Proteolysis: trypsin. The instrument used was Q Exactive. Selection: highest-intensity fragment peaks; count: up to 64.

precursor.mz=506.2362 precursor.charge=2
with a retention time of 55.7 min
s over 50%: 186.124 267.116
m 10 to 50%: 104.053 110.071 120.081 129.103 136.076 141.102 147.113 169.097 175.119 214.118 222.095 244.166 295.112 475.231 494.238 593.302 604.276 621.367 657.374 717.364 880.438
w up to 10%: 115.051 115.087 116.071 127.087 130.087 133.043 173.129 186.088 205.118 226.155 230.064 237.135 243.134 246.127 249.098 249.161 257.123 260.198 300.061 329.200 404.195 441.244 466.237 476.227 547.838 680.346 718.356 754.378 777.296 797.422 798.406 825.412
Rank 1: MYLEAC(cam)PK
Confidence: 99%
Next best: none
Formula: C44H70N10O13S2; Calculated mass: 1010.4565 Da; Precursor mass error: +1.3 ppm; Measured neutral mass: 1010.458 Da
Marked peaks:
104.053	immonium M
129.103	y1-H2O
130.087	y1-NH3
133.043	immonium C(cam)
136.076	immonium Y
147.113	y1
226.155	y2-H2O
244.166	y2
267.116	a2
295.112	b2
404.195	y3
475.231	y4
604.276	y5
717.364	y6
880.438	y7